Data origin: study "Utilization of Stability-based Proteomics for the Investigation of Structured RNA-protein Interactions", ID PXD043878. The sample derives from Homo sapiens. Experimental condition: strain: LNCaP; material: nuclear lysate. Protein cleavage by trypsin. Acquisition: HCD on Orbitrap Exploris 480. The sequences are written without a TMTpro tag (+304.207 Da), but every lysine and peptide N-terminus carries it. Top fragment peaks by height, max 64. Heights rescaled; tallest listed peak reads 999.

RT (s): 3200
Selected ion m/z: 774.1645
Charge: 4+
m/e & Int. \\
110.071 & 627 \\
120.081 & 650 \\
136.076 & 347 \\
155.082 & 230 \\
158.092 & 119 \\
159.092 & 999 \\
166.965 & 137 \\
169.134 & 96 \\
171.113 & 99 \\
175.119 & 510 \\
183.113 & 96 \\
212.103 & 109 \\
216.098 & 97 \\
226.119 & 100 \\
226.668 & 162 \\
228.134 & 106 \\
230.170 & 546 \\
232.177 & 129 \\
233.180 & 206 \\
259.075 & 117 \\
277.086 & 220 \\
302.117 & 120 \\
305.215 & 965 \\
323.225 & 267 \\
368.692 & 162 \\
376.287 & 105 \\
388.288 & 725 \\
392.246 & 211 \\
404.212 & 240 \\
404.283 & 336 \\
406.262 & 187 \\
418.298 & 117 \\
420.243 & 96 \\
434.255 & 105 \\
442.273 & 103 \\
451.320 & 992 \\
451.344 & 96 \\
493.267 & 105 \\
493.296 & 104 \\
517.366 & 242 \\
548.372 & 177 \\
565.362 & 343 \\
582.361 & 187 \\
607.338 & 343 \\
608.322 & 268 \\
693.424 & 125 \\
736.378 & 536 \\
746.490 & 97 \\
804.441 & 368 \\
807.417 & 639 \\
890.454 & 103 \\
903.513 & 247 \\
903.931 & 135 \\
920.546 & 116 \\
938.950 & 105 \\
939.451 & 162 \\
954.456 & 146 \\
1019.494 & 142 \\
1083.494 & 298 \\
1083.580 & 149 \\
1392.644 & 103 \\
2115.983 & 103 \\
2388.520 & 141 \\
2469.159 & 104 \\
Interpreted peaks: immonium W = 159.092, intact tag = 305.215, b1 = 392.246, y1 = 451.320, b2 = 493.296, y2 = 565.362, b3 = 607.338, y3 = 693.424, b4 = 736.378, b5 = 807.417, b6-CH4SO = 890.454, y5-NH3 = 903.513, y5 = 920.546, b6 = 954.456, b7-CH4SO = 1019.494, b7 = 1083.494
Candidate: STNEAM(ox)EWMNNKLNLQNK (confidence 99%)
Formula: C114[13C]21H220N30[15N]6O41S2; Theoretical neutral mass: 3092.6205 Da; Mass error: +2.7 ppm; Explained intensity: 39%; Cleavages seen: 11 of 17; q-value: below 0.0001; Source protein: Heat shock 70 kDa protein 4 (HSPA4, P34932); Residues: 737-754; Taxon: Homo sapiens; Measured neutral mass: 3092.629 Da